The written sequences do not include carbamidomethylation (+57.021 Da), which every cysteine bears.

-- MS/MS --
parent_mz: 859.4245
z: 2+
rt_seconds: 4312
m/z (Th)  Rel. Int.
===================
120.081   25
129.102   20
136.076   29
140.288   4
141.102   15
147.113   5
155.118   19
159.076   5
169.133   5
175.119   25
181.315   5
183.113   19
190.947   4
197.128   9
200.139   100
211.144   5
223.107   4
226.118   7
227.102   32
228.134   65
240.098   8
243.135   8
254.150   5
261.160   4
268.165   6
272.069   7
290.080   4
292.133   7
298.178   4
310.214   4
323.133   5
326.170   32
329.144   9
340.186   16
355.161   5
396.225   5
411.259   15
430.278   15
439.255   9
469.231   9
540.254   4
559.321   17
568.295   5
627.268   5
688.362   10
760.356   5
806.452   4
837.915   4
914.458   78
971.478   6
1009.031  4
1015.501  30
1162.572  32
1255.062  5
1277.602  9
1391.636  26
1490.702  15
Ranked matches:
  NIVNDFTPEEEAAIR (99%)
Formula: C74H116N20O27
Monoisotopic mass: 1716.8319 Da
Precursor mass error: +1.5 ppm
Intensity explained: 58%
Cleavages seen: 10 of 14
Cleavage: one end was not made by the enzyme
Order not fixed by the main ion series: N1-I2, P8-E9, A12-I14
Explained peaks:
120.081,imm F
175.119,y1
200.139,a2
227.102,internal-PE
228.134,b2
329.144,internal-VND
430.278,y4
559.321,y5
688.362,y6
914.458,y8
1015.501,y9
1162.572,y10
1277.602,y11
1391.636,y12
1490.702,y13

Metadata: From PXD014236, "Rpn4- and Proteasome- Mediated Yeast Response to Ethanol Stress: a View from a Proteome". Sample: Saccharomyces cerevisiae. Experimental condition: medium: YPD. Protease used: trypsin. Instrument used: Q Exactive HF.